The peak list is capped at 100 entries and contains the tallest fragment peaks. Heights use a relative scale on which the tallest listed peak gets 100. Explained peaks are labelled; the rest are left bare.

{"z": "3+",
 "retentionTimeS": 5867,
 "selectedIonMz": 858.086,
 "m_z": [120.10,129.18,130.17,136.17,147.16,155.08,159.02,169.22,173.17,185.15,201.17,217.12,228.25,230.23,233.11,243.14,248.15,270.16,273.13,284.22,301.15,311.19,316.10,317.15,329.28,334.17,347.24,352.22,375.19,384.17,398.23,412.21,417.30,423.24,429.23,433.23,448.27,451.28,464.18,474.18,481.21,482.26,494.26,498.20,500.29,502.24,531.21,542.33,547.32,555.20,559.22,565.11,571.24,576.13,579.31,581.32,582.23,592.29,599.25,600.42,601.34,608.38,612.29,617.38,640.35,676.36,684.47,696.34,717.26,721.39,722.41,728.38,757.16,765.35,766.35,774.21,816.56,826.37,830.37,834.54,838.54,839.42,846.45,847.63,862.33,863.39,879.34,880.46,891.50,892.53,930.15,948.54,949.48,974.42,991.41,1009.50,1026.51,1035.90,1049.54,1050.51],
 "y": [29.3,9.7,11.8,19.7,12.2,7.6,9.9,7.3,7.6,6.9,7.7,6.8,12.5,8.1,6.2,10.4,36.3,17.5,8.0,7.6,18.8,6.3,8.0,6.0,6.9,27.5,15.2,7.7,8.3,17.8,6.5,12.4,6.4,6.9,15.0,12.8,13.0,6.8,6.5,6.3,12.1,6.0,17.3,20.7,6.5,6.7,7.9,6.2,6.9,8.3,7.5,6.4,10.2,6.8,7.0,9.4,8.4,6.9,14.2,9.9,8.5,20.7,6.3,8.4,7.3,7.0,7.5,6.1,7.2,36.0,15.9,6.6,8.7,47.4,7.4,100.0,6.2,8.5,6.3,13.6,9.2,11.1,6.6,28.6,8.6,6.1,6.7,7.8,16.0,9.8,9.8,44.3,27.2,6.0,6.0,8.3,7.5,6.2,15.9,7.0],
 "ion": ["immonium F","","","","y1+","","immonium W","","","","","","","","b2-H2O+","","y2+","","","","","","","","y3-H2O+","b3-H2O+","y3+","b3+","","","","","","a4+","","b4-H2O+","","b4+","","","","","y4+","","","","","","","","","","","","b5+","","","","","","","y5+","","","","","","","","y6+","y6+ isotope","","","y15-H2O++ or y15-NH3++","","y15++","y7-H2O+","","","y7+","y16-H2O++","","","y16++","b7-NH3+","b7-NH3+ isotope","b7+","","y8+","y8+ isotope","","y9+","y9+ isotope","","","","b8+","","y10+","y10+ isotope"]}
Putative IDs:
1) YSTVQNWFPGDNNTGGILNFVTK - confident
PTMs: none; Elemental formula: C117H170N30O36; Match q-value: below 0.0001

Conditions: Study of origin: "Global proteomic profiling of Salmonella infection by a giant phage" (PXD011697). Sample conditions: organism: Salmonella enterica serovar Typhimurium; material: cells; medium: M9CA medium with glucose. The protein sample was treated with trypsin for digestion. Spectra from Orbitrap Fusion Lumos. MS2 resolution: low (0.5 m/z tolerance).